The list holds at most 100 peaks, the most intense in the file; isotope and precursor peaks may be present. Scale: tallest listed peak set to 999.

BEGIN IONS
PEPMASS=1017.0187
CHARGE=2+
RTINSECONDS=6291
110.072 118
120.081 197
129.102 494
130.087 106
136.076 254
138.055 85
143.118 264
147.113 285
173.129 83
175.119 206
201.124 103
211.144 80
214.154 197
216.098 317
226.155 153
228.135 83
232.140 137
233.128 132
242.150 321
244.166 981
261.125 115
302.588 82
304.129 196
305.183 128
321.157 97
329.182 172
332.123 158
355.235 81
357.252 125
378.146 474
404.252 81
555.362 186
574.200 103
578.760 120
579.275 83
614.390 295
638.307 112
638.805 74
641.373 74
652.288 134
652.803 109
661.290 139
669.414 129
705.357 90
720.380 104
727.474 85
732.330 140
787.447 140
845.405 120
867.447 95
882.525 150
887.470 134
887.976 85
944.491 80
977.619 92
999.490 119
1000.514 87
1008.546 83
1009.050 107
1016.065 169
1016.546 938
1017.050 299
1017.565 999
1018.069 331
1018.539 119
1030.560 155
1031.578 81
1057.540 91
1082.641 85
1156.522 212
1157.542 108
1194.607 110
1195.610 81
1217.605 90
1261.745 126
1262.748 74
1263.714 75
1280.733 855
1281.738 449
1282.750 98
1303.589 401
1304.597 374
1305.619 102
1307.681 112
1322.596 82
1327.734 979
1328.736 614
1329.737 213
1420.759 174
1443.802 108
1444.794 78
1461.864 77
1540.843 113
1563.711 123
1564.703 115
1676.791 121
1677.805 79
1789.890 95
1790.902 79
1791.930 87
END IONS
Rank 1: [Carbamidomethyl]-IAINGGHFC[Carbamidomethyl]EFPYIIPK - about even
Measured neutral mass: 2032.023 Da
Annotated peaks: 110.072 -> imm H, 120.081 -> imm F, 129.102 -> y1-H2O+, 130.087 -> y1-NH3+, 136.076 -> imm Y, 143.118 -> a1+, 147.113 -> y1+, 214.154 -> a2+, 226.155 -> y2-H2O+, 242.150 -> b2+, 244.166 -> y2+, 355.235 -> b3+, 357.252 -> y3+, 578.760 -> b10++, 720.380 -> b7+, 867.447 -> b8+, 1156.522 -> b10+, 1303.589 -> b11+, 1304.597 -> b11+ 13C, 1563.711 -> b13+, 1564.703 -> b13+ 13C, 1676.791 -> b14+, 1677.805 -> b14+ 13C, 1789.890 -> b15+, 1790.902 -> b15+ 13C

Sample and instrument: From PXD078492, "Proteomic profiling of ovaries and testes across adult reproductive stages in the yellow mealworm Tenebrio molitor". Sample origin: Tenebrio molitor. Recorded for this sample: material: ovary; time: 1 days post-eclosion. The proteins were cleaved with trypsin. The fragmentation method was HCD, and the measurements were made on Q Exactive HF.